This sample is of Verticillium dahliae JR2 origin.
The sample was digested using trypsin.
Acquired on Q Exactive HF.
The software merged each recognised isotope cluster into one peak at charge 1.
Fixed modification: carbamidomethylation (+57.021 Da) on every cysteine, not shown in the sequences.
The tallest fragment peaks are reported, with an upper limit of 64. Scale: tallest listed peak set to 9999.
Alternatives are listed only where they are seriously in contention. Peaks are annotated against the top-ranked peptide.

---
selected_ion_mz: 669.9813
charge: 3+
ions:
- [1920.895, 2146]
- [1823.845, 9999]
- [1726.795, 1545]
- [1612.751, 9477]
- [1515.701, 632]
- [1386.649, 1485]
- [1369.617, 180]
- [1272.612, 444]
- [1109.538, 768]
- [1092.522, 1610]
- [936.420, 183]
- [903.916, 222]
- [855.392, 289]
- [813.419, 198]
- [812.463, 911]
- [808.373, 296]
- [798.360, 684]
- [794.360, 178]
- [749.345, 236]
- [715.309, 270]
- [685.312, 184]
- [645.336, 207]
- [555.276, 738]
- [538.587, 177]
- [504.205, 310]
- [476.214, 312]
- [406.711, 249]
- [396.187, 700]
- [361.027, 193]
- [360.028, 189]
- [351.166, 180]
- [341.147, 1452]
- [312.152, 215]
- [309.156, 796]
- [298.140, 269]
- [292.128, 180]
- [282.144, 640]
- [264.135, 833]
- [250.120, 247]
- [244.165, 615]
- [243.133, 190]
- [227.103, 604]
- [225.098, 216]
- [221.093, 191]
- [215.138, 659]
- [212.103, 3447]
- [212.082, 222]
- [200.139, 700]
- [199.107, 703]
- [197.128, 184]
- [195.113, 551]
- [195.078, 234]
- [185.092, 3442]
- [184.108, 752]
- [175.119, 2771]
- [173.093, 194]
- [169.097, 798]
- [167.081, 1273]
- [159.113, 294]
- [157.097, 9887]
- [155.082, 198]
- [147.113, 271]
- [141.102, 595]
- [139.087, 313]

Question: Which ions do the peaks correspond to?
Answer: 175.119: y1 +R, 406.711: y6^2+, 1109.538: y9 +PAE, 555.276: y9^2+, 1272.612: y10 +Y, 1386.649: y11 +N, 1515.701: y12 +E, 1612.751: y13 +P, 1726.795: y14 +N, 1823.845: y15 +P, 1920.895: y16 +P, 185.092: b2 +SP, 282.144: b3 +P, 396.187: b4 +N, 1092.522: y9-NH3, 1369.617: y11-NH3, 685.312: y11-NH3^2+, 749.345: y12-H2O^2+, 798.360: y13-NH3^2+, 855.392: y14-NH3^2+, 903.916: y15-NH3^2+, 167.081: b2-H2O, 264.135: b3-H2O, 476.214: b5-NH3, 157.097: a2, 141.102: internal-PA-CO, 169.097: internal-PA, 184.108: internal-PN-CO, 195.113: internal-PP, 199.107: internal-PE-CO, 212.103: internal-PN, 227.103: internal-PE, 298.140: internal-PAE, 309.156: internal-PPN, 341.147: internal-NPE, 504.205: internal-PENY

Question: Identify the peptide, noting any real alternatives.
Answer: SPPNPENYPAEYNFGRR (99%)